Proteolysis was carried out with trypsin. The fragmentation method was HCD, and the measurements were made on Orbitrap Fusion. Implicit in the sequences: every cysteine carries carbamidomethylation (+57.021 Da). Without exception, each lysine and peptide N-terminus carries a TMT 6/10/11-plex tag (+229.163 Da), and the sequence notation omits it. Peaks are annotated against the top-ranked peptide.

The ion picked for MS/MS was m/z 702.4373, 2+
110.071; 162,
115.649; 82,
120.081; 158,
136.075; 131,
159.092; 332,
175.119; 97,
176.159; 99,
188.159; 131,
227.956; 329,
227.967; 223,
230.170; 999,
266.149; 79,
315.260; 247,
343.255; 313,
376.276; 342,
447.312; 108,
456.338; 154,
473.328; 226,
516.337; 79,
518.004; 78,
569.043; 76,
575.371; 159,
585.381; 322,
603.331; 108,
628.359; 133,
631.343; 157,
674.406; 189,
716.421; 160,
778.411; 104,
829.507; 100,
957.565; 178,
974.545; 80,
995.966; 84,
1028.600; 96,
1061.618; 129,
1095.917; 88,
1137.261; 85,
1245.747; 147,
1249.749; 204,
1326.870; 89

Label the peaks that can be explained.
376.276,y1 +K
447.312,y2 +A
575.371,y3 +Q
1061.618,y7
343.255,b1 +L
456.338,b2 +L
585.381,b3 +E
716.421,b4 +M
829.507,b5 +L
957.565,b6 +Q
1028.600,b7 +A
315.260,a1
230.170,whole tag

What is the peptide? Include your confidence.
1) LLEMLQAK: 0.99

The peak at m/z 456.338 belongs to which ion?
The signal at m/z 456.338 corresponds to b2, namely the first 2 residues (LL), charge 1+.

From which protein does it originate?
Bruchpilot, isoform N (brp, A0ACD4DAP6), residues 302 to 309; the same sequence is also encoded elsewhere (other genes: 3).